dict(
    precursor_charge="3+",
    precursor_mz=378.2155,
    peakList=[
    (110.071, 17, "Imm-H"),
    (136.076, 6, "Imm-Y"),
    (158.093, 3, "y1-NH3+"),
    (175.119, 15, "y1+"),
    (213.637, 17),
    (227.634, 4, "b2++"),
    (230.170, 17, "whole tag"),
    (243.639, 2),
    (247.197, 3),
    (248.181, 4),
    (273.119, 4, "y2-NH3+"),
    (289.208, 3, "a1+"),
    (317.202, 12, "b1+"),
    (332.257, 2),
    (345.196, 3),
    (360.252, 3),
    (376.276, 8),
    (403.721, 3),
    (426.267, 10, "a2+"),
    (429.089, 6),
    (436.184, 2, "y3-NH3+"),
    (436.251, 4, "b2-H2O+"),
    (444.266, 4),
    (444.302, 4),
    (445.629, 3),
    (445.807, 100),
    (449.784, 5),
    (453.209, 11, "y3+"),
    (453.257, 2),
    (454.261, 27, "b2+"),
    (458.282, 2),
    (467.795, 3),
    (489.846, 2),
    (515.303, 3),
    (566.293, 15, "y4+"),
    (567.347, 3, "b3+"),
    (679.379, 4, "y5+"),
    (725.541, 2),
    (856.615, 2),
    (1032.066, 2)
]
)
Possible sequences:
1) [+229.1629]-SHILYDR, 99%
PTMs: a TMT 6/10/11-plex tag on the N-terminus
Elemental formula: C48[13C]4H82N13[15N]O14
Intensity explained: 46%
Cleavages seen: 5 of 6
Protein: ATPase WRNIP1 (Wrnip1, Q8CG07)
Residues: 483-489

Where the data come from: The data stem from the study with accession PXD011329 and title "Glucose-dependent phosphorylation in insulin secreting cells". Origin (species): Rattus norvegicus. The protein sample was treated with trypsin for digestion. Acquisition was done on LTQ Orbitrap Elite.